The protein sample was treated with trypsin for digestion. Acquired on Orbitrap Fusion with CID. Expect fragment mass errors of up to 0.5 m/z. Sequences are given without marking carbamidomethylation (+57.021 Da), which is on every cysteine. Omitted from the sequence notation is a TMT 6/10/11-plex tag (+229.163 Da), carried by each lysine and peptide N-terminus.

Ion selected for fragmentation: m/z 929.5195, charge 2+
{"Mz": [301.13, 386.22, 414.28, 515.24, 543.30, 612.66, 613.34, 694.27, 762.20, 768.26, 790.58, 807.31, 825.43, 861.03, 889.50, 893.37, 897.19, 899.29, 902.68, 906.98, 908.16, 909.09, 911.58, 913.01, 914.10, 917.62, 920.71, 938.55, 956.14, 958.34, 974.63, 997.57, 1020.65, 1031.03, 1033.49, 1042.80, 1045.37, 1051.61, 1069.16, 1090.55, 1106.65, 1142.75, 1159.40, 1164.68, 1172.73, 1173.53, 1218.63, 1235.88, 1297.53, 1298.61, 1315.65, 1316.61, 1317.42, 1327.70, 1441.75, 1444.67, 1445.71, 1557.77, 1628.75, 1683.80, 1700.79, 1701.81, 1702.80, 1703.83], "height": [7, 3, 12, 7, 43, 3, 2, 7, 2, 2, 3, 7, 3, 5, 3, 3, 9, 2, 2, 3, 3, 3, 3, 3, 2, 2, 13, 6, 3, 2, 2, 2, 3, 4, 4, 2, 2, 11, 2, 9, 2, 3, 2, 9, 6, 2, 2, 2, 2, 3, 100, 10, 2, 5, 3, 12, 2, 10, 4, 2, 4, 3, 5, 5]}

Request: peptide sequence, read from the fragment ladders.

The precursor sits at m/z 929.5195 with charge 2+, so the neutral mass is 1857.024 Da.

y ions in order from the C-terminus, measured from water plus a proton (19.018):
y? 694.27: +675.25 = residues left unassigned
y? 1090.55: +396.28 = residues left unassigned
y? 1218.63: +128.08 = Q
y? 1315.65: +97.02 = P
y? 1444.67: +129.02 = E
y? 1557.77: +113.10 = L/I
Remainder from the last y ion to MH+: 300.26 = A with the terminal +229.16

With a proton (1.007) as the starting point, the b ladder from the N-terminus reads:
b1 301.13: +300.12 = A with the terminal +229.16
b2 414.28: +113.15 = L/I
b3 543.30: +129.02 = E
b5 768.26: +224.96 = a gap, perhaps P + Q
b6 825.43: +57.17 = G
b7 938.55: +113.12 = L/I
b8 1051.61: +113.06 = L/I
b9 1164.68: +113.07 = L/I
b10 1327.70: +163.02 = Y
b11 1441.75: +114.05 = N
b? 1683.80: +242.05 = a gap, perhaps E + L/I, or N + Q
MH+ - H2O - last b ion: 156.22 = R

From these steps alone: ALEPQGLLLYN(242.05 Da)R. L stands for leucine or isoleucine, which have the same mass.

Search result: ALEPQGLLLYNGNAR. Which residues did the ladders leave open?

- GNA: calculated 242.102, observed 242.05
Calculated mass 1857.031 Da; observed 1857.024 Da.

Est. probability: 99%
Marked peaks:
301.13  b1
386.22  a2
414.28  b2
515.24  a3
543.30  b3
694.27  y6
768.26  b5
825.43  b6
920.71  prec-H2O^2
938.55  b7
1051.61  b8
1090.55  y10
1164.68  b9
1218.63  y11
1298.61  y12-NH3
1315.65  y12
1316.61  y12 13C
1327.70  b10
1441.75  b11
1444.67  y13
1445.71  y13 13C
1557.77  y14
1683.80  b14